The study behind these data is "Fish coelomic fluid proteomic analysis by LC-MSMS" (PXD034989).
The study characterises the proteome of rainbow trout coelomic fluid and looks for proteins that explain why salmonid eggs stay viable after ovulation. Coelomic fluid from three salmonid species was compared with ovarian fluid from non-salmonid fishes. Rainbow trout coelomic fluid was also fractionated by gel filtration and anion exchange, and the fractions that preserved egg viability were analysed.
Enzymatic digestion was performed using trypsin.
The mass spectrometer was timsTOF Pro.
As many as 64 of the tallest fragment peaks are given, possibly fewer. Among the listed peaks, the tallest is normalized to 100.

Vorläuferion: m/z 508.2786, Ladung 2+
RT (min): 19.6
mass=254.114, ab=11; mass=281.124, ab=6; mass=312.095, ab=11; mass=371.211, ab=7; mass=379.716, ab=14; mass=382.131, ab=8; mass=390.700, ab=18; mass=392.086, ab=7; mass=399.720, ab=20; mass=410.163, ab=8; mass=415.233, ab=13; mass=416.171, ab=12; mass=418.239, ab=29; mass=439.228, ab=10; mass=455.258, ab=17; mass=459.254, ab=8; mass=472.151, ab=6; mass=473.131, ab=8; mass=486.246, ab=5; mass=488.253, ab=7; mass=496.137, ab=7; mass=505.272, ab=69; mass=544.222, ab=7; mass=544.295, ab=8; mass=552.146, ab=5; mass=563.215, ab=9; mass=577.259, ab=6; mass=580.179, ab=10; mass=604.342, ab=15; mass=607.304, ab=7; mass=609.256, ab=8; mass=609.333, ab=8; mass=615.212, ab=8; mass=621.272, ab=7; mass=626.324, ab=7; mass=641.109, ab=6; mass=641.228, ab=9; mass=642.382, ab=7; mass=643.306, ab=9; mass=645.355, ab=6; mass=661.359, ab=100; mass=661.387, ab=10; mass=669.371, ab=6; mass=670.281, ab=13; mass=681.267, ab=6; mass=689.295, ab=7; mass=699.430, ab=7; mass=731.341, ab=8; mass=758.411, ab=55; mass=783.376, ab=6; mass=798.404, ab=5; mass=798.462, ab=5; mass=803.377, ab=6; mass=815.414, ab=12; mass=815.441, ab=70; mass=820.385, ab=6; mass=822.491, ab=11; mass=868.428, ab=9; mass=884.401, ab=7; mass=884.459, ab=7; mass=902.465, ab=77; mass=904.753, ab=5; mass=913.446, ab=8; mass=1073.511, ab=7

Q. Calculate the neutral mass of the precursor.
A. The calculation (m/z − 1.00728) × 2 returns 1014.543 Da.

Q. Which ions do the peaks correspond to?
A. 661.359 -> y7, 902.465 -> y10, 815.441 -> y9, 505.272 -> y5, 758.411 -> y8, 418.239 -> y4, 604.342 -> y6, 379.716 -> y8 2+, 884.459 -> y10-H2O, 488.253 -> y5-NH3, 798.404 -> y9-NH3

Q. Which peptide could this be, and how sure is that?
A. ISGPGVSSGVR (prob. 99%)

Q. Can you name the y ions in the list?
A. y4, y5, y6, y7, y8, y9 and y10.

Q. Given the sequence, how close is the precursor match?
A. The computed m/z is 508.2802; the error is therefore -3.1 ppm.

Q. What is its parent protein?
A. Filamin B (A0A8C1MCV1, Cyprinus carpio), residues 1453 to 1463; the same sequence is also encoded elsewhere (other genes: 42).

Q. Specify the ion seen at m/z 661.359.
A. That peak, m/z 661.359, is y7: the last 7 residues (GVSSGVR), charge 1+.